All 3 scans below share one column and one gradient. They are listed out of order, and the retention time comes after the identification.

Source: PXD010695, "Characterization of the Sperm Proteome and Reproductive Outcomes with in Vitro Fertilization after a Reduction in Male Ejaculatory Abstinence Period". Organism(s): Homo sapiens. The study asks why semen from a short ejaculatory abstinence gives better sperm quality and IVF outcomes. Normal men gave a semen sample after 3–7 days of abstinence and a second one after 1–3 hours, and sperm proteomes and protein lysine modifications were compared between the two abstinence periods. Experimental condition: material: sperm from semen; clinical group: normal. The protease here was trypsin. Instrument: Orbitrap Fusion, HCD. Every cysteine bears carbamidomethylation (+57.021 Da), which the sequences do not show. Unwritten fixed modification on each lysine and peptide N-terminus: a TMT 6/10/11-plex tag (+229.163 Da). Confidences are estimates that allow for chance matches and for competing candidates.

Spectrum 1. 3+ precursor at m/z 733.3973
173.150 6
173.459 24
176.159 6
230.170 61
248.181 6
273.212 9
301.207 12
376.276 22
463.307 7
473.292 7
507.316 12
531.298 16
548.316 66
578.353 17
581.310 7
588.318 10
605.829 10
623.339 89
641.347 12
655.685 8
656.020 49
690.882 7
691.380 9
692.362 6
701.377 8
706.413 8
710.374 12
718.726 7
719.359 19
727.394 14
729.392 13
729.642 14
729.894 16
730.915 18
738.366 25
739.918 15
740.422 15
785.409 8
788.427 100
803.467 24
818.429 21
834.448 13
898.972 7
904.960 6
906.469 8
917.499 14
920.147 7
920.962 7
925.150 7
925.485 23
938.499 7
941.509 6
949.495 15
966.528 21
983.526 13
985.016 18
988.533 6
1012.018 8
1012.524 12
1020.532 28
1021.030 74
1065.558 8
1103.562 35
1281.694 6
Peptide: ATEGMVVADKN(deam)CSK
Certainty: high
Lower-ranked matches: none
Assigned peaks:
230.170 → cleaved tag
273.212 → a1
301.207 → b1
376.276 → y1
463.307 → y2
473.292 → internal DK
531.298 → b3
548.316 → y5++
588.318 → b4
605.829 → y6++
623.339 → y3
641.347 → y7++
690.882 → y8++
691.380 → y8++ M+1
719.359 → b5
727.394 → parent-H2O+++
730.915 → b10++
738.366 → y4
740.422 → y9++
788.427 → b11++
818.429 → b6
834.448 → y11++
898.972 → y12++
917.499 → b7
949.495 → y13++
988.533 → b8
1103.562 → b9
1281.694 → y7
Recorded at 18.7 min

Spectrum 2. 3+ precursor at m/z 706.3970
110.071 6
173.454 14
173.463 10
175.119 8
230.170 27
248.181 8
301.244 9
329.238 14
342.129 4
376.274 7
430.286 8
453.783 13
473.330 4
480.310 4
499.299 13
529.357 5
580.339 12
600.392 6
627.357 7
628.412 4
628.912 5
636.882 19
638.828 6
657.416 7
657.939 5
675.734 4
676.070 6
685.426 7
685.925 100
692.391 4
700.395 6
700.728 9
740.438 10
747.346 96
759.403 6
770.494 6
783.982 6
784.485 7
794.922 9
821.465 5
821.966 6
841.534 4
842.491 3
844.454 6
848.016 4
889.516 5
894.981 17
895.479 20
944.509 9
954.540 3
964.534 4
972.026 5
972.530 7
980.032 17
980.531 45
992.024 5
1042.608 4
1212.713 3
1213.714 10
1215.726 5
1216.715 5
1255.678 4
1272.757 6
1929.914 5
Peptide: VTVAGLAGKDPVQ(deam)CSR
Certainty: fairly high
Lower-ranked matches: none
Assigned peaks:
175.119 → y1
230.170 → cleaved tag
301.244 → a1
329.238 → b1
430.286 → b2
529.357 → b3
600.392 → b4
628.412 → b9++
628.912 → b9++ M+1
638.828 → y9++
657.416 → b5
685.925 → b10++
700.395 → parent-H2O+++
700.728 → parent-NH3+++
747.346 → y6
759.403 → y12++
770.494 → b6
783.982 → b12++
784.485 → b12++ M+1
794.922 → y13++
841.534 → b7
844.454 → y14++
894.981 → y15++
895.479 → y15++ M+1
972.026 → b15++
972.530 → b15++ M+1
Recorded at 23.3 min

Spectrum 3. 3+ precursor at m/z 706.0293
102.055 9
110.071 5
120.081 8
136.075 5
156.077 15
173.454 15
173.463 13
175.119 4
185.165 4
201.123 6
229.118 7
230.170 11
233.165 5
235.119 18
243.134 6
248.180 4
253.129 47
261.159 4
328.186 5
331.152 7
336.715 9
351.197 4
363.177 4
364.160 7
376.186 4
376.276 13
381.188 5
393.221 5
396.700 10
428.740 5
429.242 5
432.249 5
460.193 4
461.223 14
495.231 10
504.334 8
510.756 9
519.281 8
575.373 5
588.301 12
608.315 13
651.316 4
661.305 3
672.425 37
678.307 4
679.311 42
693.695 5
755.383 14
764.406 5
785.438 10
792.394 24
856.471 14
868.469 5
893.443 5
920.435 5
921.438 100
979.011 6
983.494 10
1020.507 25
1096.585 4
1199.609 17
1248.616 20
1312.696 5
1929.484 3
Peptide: MASCLEVLDLFLNQPH
Certainty: high
Lower-ranked matches: none
Assigned peaks:
102.055 → imm. E
110.071 → imm. H
120.081 → imm. F
156.077 → y1
201.123 → internal EV-CO
229.118 → internal EV
230.170 → cleaved tag
233.165 → internal LF-CO
235.119 → y2-H2O
243.134 → internal LE
253.129 → y2
261.159 → internal LF
328.186 → internal VLD
363.177 → y3-H2O
364.160 → y3-NH3
376.186 → internal DLF
381.188 → y3
432.249 → b2
495.231 → y4
519.281 → b3
608.315 → y5
651.316 → a4
661.305 → b4-H2O
679.311 → b4
755.383 → y6
792.394 → b5
868.469 → y7
893.443 → a6
921.438 → b6
983.494 → y8
1020.507 → b7
1096.585 → y9
1248.616 → b9
Recorded at 37.8 min